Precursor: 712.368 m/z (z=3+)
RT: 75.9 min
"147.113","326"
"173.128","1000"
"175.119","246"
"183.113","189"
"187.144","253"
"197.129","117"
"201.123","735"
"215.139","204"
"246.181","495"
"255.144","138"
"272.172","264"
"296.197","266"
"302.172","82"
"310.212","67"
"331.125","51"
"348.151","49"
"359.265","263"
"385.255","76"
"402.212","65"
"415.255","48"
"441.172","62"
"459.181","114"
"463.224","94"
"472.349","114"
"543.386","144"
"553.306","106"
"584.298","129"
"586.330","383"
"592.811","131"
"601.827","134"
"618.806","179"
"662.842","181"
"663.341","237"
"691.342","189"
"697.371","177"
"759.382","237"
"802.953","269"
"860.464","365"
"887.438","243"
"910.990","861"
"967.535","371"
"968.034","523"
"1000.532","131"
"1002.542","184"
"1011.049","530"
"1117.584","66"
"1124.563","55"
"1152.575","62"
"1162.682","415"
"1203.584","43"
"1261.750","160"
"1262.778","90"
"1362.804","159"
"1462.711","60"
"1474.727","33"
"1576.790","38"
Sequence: LTLASQTSTTMLQNMELPR
Confidence: 90%
Also possible: n/a
Calculated monoisotopic mass: 2134.0762 Da | Matched intensity: 16% | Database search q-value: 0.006 | Measured neutral mass: 2134.082 Da
Identified fragments: 175.12: y1; 187.14: a2; 197.13: b2-H2O; 215.14: b2; 255.14: y2-NH3; 272.17: y2; 310.21: b3-H2O; 385.26: y3; 759.38: y6; 887.44: y7; 1000.53: y8
Likely interfering peptide: LSLTDNQTVSKEFQALIVK/3 at m/z 712.06, with 147.11: y1; 201.12: b2; 246.18: y2; 359.27: y3; 415.26: b4; 472.35: y4; 543.39: y5; 1162.68: y10; 1261.75: y11; 1362.80: y12

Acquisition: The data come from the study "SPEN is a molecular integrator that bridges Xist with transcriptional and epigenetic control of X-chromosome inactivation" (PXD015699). The sample comes from Mus musculus. Sample conditions: material: nuclear extract; extract: GFP-trap immunoprecipitate. Cleavage enzyme: trypsin. These are HCD spectra acquired on Q Exactive HF-X.